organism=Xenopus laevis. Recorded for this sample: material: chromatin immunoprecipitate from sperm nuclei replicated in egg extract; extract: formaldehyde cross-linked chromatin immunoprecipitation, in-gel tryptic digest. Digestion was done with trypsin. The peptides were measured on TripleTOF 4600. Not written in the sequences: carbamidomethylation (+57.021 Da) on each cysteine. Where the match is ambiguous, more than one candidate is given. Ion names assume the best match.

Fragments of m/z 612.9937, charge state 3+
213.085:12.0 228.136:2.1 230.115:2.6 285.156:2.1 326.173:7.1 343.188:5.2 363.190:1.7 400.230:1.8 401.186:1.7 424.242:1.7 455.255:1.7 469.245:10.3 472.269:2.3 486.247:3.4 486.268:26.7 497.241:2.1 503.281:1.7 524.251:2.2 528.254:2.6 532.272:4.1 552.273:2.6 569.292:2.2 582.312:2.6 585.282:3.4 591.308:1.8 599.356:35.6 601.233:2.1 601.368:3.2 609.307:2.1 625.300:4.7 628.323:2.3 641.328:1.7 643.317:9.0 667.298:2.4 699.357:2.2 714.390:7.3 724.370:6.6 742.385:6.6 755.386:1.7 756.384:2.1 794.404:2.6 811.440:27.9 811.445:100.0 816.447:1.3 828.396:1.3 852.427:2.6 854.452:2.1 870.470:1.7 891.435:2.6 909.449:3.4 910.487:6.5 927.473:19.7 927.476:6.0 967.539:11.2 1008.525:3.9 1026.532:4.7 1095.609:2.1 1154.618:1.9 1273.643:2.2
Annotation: 486.268 [y4]; 599.356 [y5]; 714.390 [y6]; 811.440 [y7]; 910.487 [y8]; 967.539 [y9]; 1095.609 [y10]; 230.115 [b3]; 400.230 [b5]; 643.317 [b7]; 742.385 [b8]; 927.473 [b10]; 1026.532 [b11]; 469.245 [y4-NH3]; 794.404 [y7-NH3]; 497.241 [b6-H2O]; 625.300 [b7-H2O]; 724.370 [b8-H2O]; 852.427 [b9-H2O]; 909.449 [b10-H2O]; 1008.525 [b11-H2O]; 228.136 [int(QV)]; 326.173 [int(PDI)]
Ranked matches: {"TAGLGDQVQGVPDIPVDR": "near certain, 99%"}
Modified residues: none | Elemental formula: C78H129N23O28 | Calculated mass: 1835.9377 Da | Precursor error: +11.7 ppm | Explained intensity: 52% | Cleavages seen: 10 of 17 | Protein: Large ribosomal subunit protein mL62 (mrpl58.L, A0A974BY13) | Taxon: Xenopus laevis | Residues whose order the peaks leave open: T1-G3, L4-G5, D6-Q7, P15-R18